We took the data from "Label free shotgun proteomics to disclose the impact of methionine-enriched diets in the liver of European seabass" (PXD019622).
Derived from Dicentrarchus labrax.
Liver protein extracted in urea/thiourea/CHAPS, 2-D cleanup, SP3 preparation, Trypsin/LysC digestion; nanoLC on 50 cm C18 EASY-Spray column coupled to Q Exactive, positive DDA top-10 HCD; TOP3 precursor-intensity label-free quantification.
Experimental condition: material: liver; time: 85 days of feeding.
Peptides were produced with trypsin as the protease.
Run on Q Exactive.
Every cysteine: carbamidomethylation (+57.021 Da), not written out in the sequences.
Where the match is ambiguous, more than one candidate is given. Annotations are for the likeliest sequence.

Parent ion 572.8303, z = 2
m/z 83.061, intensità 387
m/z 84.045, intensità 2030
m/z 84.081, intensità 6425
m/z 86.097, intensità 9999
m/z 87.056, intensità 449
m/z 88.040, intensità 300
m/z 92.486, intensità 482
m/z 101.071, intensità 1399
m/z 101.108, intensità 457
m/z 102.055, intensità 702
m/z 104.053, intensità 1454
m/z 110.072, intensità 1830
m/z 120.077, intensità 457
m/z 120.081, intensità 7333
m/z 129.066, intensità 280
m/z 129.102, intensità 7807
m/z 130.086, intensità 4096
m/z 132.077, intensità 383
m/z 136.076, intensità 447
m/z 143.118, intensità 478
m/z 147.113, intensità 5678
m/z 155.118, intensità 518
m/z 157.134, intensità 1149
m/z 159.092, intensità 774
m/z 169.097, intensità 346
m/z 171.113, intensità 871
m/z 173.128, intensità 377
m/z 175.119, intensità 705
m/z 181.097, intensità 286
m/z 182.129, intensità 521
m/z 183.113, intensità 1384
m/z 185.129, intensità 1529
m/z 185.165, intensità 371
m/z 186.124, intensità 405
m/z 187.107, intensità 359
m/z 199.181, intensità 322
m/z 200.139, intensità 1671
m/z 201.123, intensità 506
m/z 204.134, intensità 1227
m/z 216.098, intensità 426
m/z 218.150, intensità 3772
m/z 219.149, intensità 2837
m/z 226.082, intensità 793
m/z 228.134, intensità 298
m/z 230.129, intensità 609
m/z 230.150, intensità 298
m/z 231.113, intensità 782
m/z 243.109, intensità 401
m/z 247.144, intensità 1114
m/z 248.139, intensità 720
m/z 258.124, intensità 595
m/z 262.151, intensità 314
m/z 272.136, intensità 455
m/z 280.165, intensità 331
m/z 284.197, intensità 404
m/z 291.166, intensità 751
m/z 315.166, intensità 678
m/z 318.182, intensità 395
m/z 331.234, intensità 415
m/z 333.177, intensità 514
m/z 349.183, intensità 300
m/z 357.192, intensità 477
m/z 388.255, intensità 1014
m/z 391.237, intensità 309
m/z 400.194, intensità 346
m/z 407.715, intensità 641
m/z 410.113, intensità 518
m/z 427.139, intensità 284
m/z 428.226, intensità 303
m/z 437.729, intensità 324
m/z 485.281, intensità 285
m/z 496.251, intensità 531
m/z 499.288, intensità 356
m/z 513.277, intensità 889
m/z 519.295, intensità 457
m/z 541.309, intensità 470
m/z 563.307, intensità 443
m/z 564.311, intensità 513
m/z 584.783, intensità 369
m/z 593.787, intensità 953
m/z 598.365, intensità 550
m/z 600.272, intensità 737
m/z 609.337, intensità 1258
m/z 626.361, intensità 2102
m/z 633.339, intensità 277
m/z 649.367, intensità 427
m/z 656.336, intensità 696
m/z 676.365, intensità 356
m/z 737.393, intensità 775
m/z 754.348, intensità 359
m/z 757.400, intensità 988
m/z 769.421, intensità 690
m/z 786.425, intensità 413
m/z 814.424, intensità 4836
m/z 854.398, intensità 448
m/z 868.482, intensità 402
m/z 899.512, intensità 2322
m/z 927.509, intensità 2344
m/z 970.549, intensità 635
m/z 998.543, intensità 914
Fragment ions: 84.045 immonium Q-NH3, 84.081 immonium K-NH3, 86.097 immonium L/I, 88.040 immonium D, 101.071 immonium Q, 101.108 immonium K, 104.053 immonium M, 129.102 y1-H2O, 130.086 y1-NH3, 147.113 y1, 200.139 y2-H2O, 201.123 y2-NH3, 218.150 y2, 272.136 b2, 331.234 y3, 388.255 y4, 400.194 b3, 407.715 b7++, 485.281 a4, 496.251 b4-NH3, 513.277 b4, 519.295 y5, 564.311 parent-NH3++, 598.365 a5, 609.337 b5-NH3, 626.361 b5, 757.400 b6, 786.425 a7, 814.424 b7, 899.512 a8, 927.509 b8, 970.549 a9, 998.543 b9
Likeliest peptide: RDQLLMGLAK
Confidence: 99%
Formula: C49H89N15O14S
Monoisotopic mass: 1143.6434 Da
Precursor error: +2.3 ppm
Bonds covered: 8 of 9
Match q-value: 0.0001
Measured neutral mass: 1143.646 Da
Order not fixed by the main ion series: R1-D2
Probable co-eluting peptide: QFVLDLHSGK [z=2] - 204.134 y2, 291.166 y3, 428.226 y4, 541.309 y5, 656.336 y6, 769.421 y7